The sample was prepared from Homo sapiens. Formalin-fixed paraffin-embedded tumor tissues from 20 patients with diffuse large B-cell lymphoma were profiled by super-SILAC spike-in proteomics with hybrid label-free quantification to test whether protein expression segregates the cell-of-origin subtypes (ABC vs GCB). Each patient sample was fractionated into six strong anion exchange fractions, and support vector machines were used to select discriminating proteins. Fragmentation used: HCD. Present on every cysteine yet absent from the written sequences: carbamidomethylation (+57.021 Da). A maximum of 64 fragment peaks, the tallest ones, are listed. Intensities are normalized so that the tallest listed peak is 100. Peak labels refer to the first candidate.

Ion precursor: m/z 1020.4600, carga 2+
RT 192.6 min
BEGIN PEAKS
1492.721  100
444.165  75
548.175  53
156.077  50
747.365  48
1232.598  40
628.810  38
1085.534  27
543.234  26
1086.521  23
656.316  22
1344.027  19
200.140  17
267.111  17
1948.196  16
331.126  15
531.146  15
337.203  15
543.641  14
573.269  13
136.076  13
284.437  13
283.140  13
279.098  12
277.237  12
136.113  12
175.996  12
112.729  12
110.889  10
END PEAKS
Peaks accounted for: y1 = 156.08, y3 = 444.17, y4 = 543.23, y5 = 656.32, y10 = 1085.53, y11 = 1232.60, y13 = 1492.72, b5 = 548.18, y2-NH3 = 267.11, b5-NH3 = 531.15, SNE internal = 331.13, immonium Y = 136.08
Candidates:
- GCSNEPYFGSLTALVCQH	fairly high
Modified residues: only the fixed ones | Molecular formula: C87H130N24O29S2 | Observed mass: 2038.905 Da | Order not fixed by the main ion series: G1-E5, P6-Y7, G9-A13, C16-Q17